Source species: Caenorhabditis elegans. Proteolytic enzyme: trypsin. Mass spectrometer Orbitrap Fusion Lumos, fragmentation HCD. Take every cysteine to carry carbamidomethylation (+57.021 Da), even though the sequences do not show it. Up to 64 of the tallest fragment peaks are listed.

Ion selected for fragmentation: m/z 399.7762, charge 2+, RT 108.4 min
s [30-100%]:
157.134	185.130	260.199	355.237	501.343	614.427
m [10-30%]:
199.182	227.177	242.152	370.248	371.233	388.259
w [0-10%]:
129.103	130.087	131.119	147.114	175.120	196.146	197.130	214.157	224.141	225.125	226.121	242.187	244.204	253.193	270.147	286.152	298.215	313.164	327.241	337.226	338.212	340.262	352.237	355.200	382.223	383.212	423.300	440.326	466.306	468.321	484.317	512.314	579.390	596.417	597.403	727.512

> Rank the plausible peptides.
ALLLQLK
Chance of being right: 99%

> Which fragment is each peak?
129.103 y1-H2O
130.087 y1-NH3
147.114 y1
157.134 a2
185.130 b2
199.182 int(LL-CO)
214.157 int(LQ-CO)
227.177 int(LL)
242.152 int(LQ)
242.187 y2-H2O
260.199 y2
298.215 b3
340.262 int(LLL)
355.237 int(LLQ)
370.248 y3-H2O
371.233 y3-NH3
388.259 y3
468.321 int(LLLQ)
484.317 y4-NH3
501.343 y4
597.403 y5-NH3
614.427 y5
727.512 y6

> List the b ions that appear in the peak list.
b2 and b3.

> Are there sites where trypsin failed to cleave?
No.

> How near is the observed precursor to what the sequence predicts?
The m/z calculates to 399.7760, so the error is +0.5 ppm.

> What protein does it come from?
Large ribosomal subunit protein uL18 (rpl-5, P49405), residues 283 to 289; it is shared, with other genes numbering 1.